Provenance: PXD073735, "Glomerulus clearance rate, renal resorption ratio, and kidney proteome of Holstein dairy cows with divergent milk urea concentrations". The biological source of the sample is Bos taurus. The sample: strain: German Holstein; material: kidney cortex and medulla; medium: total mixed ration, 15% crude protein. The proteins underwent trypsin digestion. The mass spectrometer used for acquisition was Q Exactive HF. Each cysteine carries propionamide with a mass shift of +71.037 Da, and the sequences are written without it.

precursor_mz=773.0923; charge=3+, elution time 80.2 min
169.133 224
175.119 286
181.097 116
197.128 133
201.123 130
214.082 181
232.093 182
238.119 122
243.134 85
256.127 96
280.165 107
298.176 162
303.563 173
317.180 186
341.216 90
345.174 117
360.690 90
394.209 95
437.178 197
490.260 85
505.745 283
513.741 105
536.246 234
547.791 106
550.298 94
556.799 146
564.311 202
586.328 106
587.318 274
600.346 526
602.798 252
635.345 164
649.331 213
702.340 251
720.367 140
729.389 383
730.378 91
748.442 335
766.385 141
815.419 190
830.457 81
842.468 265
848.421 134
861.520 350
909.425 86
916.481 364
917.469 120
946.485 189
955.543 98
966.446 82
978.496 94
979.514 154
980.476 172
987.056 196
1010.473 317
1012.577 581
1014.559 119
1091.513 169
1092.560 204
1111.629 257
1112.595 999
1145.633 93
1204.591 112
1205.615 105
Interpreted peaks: y1 (175.12), b3-H2O (214.08), b3 (232.09), int(PVT-H2O) (280.17), int(PVT) (298.18), a4 (317.18), b4 (345.17), int(PPGAA) (394.21), y10-H2O^2 (547.79), y10^2 (556.80), y5 (587.32), b8-H2O (649.33), y6 (702.34), b9-H2O (720.37), y7 (815.42), y8 (916.48), b12 (979.51), y20^2 (987.06), y10 (1112.60)
Match: SSGLPPGAAAVALLPVTLDTPVN(+0.98)R (high)
Elemental formula: C103H173N27O33
Explained intensity: 35%
Cleavages seen: 9 of 23
Species: Bos taurus
Observed mass: 2316.255 Da